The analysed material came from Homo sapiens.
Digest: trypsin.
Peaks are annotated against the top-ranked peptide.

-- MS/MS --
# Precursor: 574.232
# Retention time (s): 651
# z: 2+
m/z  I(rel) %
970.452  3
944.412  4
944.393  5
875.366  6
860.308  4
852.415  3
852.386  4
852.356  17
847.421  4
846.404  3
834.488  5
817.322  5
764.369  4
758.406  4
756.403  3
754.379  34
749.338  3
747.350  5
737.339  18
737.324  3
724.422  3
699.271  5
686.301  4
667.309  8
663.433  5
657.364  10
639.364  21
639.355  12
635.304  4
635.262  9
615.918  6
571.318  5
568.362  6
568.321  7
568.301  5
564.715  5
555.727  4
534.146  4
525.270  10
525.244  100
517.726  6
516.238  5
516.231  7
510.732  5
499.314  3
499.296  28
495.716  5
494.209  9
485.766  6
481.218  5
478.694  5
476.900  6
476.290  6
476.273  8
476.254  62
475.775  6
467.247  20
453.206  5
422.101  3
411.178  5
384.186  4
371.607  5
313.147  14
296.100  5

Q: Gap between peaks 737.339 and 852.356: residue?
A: Peak-to-peak difference 115.017; matches aspartate (D), residue mass 115.027.

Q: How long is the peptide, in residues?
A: Residue count: 9.

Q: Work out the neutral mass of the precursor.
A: Result 1146.449 Da; calc: (m/z − 1.00728) × 2.

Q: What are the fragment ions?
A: y4 at 499.296 | y6 +AS[Phospho] at 737.339 | y7 +D at 852.356 | b2 +S[Phospho]K at 296.100 | y5-H3PO4 at 568.321 | y6-H3PO4 at 639.355 | y7-H3PO4 at 754.379 | b3-H3PO4 at 313.147 | b4-H3PO4 at 384.186 | b8-H3PO4 at 875.366 | prec-H3PO4^2 at 525.244

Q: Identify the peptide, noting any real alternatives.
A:
- S[Phospho]KDAS[Phospho]PINR (99%)

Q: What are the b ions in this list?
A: b2.

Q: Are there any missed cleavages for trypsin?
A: Cleavage was missed after K2, for a total of 1.

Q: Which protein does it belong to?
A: Serine/threonine-protein kinase PRP4 homolog (PRP4K, Q13523), residues 427 to 435.

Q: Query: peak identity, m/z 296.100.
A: m/z 296.100 is b2: the first 2 residues (SK), charge 1+.